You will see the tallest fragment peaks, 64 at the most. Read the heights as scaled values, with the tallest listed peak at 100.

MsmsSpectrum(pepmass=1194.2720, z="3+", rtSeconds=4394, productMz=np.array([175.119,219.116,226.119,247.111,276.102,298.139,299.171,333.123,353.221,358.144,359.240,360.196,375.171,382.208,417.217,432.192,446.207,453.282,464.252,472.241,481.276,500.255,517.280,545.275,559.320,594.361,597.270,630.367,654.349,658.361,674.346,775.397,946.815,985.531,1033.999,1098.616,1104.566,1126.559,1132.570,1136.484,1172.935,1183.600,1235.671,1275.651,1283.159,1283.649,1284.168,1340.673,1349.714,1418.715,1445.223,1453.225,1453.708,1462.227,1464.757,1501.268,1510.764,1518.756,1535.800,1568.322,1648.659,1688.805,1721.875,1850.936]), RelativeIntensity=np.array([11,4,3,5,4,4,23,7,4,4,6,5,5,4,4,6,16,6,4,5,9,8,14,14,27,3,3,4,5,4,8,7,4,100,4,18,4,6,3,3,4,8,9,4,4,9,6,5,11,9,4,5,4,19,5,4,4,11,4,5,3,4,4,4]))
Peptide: LGQM[+15.9949]VLSGVDTVLGKSEEWADNHLPLTDAELAR
Confidence: 99%
Modifications: oxidation on M4
Calculated mass: 3579.7879 Da
Protein: Perilipin-3 (PLIN3, O60664)
Neutral mass: 3579.794 Da
Residues the ladder does not order: L1-Q3, G8-V9, T11-L13, G14-K15, S16-E17, P25-L26, A29-E30, L31-A32
Matched peaks: 175.119 = y1; 359.240 = y3; 559.320 = y5; 674.346 = y6; 775.397 = y7; 985.531 = y9; 1098.616 = y10; 1235.671 = y11; 1349.714 = y12; 1464.757 = y13; 1535.800 = y14; 1721.875 = y15; 1850.936 = y16; 1033.999 = y18(2+); 1126.559 = y20(2+); 1283.159 = y23(2+); 1340.673 = y24(2+); 1418.715 = y26(2+); 1462.227 = y27(2+); 1518.756 = y28(2+); 1568.322 = y29(2+); 299.171 = b3; 446.207 = b4; 545.275 = b5; 658.361 = b6; 1453.225 = y27-H2O(2+); 1453.708 = y27-NH3(2+); 382.208 = b4-CH4SO; 481.276 = b5-CH4SO; 594.361 = b6-CH4SO; 1445.223 = b27-H2O(2+); 517.280 = a5; 630.367 = a6; 1172.935 = precursor-CH4SO(3+); 219.116 = internal M[+15.9949]V-CO; 247.111 = internal M[+15.9949]V; 276.102 = internal QM[+15.9949]; 333.123 = internal GQM[+15.9949]; 360.196 = internal M[+15.9949]VL; 375.171 = internal QM[+15.9949]V; 432.192 = internal GQM[+15.9949]V; 1283.649 = y23(2+) M+1

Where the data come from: organism=Homo sapiens. Sample details: clinical group: histologically normal; time: fetal; material: ovary; extract: basic reversed-phase peptide fractionation; method: basic reversed-phase fractionation, LTQ Orbitrap Elite; fraction: 01. The peptides come from proteins digested with trypsin. Precursor fragmentation: HCD.